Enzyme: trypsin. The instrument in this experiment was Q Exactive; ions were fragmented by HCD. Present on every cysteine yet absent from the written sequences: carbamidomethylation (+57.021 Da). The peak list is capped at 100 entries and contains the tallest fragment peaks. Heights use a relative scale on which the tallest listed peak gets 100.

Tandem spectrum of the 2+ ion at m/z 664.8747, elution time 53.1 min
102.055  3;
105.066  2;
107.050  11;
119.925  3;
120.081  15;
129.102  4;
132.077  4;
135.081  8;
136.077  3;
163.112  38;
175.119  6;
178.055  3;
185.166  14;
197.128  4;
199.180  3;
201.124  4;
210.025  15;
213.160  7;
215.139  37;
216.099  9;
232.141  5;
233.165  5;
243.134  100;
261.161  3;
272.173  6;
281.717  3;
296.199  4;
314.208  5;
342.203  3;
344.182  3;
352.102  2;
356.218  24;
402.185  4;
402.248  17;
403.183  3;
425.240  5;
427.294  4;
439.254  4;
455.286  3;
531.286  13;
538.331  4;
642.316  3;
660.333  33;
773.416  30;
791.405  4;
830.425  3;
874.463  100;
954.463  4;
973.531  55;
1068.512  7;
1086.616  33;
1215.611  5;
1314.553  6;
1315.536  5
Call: LEIVTIEEGLGR
Estimated confidence: very high
Molecular formula: C58H101N15O20
Precursor mass error: +0.1 ppm
Explained intensity: 72%
Backbone bonds with an ion: 9 of 11
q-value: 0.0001
Order not fixed by the main ion series: L1-E2, G9-L10
Fragment ions: 102.06 (Imm-E) | 175.12 (y1) | 185.17 (int IV-CO) | 201.12 (int VT) | 213.16 (int IV) | 215.14 (a2) | 232.14 (y2) | 243.13 (b2) | 296.20 (int IVT-H2O) | 314.21 (int IVT) | 342.20 (int EIV) | 344.18 (int TIE) | 356.22 (b3) | 402.25 (y4) | 427.29 (a4) | 455.29 (b4) | 531.29 (y5) | 642.32 (y6-H2O) | 660.33 (y6) | 773.42 (y7) | 874.46 (y8) | 973.53 (y9) | 1086.62 (y10)